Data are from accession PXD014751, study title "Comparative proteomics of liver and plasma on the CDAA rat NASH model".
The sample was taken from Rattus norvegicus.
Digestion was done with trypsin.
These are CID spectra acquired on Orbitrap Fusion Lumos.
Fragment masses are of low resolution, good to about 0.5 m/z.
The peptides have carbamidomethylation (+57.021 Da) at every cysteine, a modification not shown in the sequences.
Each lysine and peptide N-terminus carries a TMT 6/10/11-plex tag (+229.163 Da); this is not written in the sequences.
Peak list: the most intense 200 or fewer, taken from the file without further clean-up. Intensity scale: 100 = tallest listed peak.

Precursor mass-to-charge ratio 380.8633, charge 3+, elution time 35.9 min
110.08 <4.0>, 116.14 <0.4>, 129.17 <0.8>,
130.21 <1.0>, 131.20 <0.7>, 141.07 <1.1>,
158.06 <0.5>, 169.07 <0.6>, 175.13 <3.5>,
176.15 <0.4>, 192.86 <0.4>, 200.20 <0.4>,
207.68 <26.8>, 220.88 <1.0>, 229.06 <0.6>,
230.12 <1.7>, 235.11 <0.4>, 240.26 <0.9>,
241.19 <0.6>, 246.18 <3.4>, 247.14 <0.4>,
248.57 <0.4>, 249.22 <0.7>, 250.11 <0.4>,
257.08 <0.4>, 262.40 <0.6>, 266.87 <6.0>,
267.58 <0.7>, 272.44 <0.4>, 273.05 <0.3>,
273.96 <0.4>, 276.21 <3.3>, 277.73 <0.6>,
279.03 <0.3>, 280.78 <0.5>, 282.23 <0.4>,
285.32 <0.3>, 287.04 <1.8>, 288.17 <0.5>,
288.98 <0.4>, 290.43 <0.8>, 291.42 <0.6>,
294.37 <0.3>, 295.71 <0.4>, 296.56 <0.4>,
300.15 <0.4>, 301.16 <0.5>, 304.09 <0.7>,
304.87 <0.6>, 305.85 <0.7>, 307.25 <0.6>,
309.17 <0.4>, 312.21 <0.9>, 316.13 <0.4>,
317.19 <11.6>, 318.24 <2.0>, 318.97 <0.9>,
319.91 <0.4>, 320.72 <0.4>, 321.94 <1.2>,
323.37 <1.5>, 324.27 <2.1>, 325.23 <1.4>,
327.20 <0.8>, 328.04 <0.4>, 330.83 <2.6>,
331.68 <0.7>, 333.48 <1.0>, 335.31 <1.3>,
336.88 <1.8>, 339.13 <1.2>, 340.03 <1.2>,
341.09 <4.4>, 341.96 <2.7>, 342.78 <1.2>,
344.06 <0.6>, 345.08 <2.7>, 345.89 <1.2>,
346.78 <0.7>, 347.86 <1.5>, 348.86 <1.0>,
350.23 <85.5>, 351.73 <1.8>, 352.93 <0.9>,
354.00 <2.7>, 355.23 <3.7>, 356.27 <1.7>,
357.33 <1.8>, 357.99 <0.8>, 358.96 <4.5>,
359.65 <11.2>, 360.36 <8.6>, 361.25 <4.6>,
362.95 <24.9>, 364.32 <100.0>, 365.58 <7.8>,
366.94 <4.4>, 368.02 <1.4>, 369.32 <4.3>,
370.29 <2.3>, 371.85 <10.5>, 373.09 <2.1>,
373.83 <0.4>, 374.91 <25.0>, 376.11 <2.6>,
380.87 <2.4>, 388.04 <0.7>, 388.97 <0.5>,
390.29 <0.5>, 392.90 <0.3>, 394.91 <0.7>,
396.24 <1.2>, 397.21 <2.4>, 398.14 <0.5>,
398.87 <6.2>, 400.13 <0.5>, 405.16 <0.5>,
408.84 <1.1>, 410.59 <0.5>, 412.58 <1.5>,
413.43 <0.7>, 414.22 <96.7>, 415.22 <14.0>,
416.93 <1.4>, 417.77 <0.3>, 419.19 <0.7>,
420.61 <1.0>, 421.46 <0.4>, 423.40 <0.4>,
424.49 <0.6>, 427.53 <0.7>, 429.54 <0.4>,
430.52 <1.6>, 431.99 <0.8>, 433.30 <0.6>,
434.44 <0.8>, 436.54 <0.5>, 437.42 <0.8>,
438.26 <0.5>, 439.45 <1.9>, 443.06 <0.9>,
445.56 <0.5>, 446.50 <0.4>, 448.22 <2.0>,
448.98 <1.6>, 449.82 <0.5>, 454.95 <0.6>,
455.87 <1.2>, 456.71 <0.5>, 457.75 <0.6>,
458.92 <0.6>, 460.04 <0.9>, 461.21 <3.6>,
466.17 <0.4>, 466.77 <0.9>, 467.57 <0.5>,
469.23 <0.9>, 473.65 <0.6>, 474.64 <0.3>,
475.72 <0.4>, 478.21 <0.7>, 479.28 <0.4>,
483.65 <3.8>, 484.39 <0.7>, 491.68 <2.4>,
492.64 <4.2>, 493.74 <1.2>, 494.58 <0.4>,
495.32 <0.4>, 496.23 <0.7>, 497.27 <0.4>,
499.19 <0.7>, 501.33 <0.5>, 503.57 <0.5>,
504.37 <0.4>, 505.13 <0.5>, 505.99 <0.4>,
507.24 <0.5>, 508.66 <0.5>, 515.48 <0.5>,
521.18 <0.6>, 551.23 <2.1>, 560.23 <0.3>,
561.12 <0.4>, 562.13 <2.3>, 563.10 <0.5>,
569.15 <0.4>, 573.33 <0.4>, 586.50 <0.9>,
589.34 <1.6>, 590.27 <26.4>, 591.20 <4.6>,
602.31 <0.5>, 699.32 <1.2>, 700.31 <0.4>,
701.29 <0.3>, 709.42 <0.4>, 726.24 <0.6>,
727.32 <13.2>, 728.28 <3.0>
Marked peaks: 175.13 y1; 246.18 y2; 317.19 y3; 414.22 y4; 207.68 y4^2+; 551.23 y5; 276.21 y5^2+; 461.21 b2; 590.27 b3; 727.32 b4; 364.32 b4^2+; 374.91 p-H2O^3+; 110.08 H immonium; 415.22 y4 13C; 591.20 b3 13C; 728.28 b4 13C
Interpretation: ACEHPAAR, almost certain
PTMs: only the fixed ones | Chemical formula: C44[13C]4H78N15[15N]O14S | Mass error: -2.4 ppm | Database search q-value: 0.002 | Protein match: TBC1 domain family member 2A (Tbc1d2, B5DFA1) | Observed mass: 1139.568 Da